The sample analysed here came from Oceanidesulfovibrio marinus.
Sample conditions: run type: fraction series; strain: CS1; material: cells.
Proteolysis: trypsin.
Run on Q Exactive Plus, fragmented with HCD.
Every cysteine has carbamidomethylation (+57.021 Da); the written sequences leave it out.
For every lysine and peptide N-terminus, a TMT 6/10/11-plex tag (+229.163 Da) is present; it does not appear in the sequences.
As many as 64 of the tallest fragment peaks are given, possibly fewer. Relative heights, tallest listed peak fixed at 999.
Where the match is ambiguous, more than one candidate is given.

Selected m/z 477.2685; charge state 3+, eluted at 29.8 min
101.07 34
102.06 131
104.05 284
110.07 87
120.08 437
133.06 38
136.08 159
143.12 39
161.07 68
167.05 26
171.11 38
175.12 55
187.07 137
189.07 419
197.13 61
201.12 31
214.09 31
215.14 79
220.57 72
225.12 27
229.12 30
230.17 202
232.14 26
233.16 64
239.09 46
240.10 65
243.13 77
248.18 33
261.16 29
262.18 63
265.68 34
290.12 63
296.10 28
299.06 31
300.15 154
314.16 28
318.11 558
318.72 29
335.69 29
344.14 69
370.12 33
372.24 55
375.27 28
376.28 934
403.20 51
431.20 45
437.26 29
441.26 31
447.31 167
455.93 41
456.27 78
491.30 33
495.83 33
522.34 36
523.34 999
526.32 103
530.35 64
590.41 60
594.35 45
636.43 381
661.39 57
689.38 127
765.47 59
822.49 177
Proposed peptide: AAPGYFM(ox)AK [0.99]
Modified residues: oxidation on M7
Formula: C61[13C]8H106N12[15N]2O16S
Precursor mass error: -0.3 ppm
Explained intensity: 35%
Cleavages seen: 6 of 8
Organism: Oceanidesulfovibrio marinus
Residues whose order the peaks leave open: A1-A2, P3-G4
Fragment annotation: imm M = 104.05; imm F = 120.08; imm Y = 136.08; cleaved tag = 230.17; b2 = 372.24; y1 = 376.28; y2 = 447.31; p-64^3 = 455.93; b4 = 526.32; y3-64 = 530.35; y3 = 594.35; a5 = 661.39; b5 = 689.38